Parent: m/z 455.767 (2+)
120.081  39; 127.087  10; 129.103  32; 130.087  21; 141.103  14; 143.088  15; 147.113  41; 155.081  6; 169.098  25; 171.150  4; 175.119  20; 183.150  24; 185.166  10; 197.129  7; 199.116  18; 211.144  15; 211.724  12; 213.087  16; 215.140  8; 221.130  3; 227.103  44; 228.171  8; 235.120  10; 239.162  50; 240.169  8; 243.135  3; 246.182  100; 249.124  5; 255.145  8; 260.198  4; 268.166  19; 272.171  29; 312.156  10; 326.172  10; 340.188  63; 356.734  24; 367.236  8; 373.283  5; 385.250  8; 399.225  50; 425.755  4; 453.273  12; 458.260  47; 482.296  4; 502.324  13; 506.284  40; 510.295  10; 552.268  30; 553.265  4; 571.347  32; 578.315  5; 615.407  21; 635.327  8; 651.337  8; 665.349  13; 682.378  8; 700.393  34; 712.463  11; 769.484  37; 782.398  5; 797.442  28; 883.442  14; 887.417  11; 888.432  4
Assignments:
129.103	y(1)-H2O
130.087	y(1)-NH3
147.113	y(1)
183.150	a(2)
211.144	b(2)
213.087	internal PD
215.140	internal EL-CO
227.103	internal PE
228.171	y(2)-H2O
243.135	internal EL
246.182	y(2)
312.156	internal PDV
326.172	internal LPD
340.188	b(3)
399.225	y(7)++
453.273	b(4)
458.260	y(4)
552.268	internal PELPD
571.347	y(5)
651.337	internal PELPDV
665.349	b(6)
682.378	y(6)-H2O
700.393	y(6)
797.442	y(7)
Match: LPELPDVK
Reliability: 0.99
Theoretical neutral mass: 909.5171 Da; Backbone bonds with an ion: 6 of 7; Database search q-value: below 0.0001; Protein: Aspartyl/glutamyl-tRNA(Asn/Gln) amidotransferase subunit B (gatB, Q57DK8); Protein positions: 318-325; Precursor neutral mass: 909.519 Da; Residues whose order the peaks leave open: P5-D6

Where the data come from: Sampled organism(s): Brucella abortus. Conditions of this sample: strain: 104-M; material: cells. Proteolysis: trypsin. MS instrument: Q Exactive.